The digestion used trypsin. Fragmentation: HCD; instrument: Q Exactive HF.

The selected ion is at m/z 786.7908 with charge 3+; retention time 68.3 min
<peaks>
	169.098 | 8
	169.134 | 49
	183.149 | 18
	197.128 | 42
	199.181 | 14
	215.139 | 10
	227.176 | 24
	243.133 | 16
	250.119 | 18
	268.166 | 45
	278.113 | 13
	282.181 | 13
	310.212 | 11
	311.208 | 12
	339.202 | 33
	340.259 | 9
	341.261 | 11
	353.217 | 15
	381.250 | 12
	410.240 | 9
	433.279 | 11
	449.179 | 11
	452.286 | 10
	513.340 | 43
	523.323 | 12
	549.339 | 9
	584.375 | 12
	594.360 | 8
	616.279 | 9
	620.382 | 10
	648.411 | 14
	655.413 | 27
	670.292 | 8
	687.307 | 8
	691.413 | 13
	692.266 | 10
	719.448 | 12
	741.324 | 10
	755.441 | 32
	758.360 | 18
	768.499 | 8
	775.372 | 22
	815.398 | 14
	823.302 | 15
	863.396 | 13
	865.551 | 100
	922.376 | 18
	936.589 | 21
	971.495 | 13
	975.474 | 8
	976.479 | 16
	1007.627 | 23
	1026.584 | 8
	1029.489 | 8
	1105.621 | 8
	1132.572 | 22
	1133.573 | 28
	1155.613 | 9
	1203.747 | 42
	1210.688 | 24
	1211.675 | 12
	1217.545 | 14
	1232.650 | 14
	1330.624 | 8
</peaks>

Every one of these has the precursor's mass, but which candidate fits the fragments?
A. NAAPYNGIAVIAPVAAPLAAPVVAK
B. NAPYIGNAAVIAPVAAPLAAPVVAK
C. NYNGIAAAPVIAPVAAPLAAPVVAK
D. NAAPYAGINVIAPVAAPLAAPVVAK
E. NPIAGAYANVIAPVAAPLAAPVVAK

NYNGIAAAPVIAPVAAPLAAPVVAK, choice C. Per candidate, the matched b and y ions number 11 for A, 11 for B, 14 for C, 11 for D and 11 for E.

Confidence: 0.99
Fragment matches: 513.340 [y5]; 584.375 [y6]; 655.413 [y7]; 768.499 [y8]; 865.551 [y9]; 433.279 [y9 2+]; 936.589 [y10]; 1007.627 [y11]; 1203.747 [y13]; 278.113 [b2]; 449.179 [b4]; 775.372 [b8]; 971.495 [b10]; 1155.613 [b12]; 616.279 [b6-NH3]; 687.307 [b7-NH3]; 250.119 [a2]; 268.166 [int. APV]; 282.181 [int. IAP]; 310.212 [int. PVI]; 339.202 [int. AAPV]; 353.217 [int. AAPL]; 381.250 [int. APVI]; 549.339 [int. PVAAPL]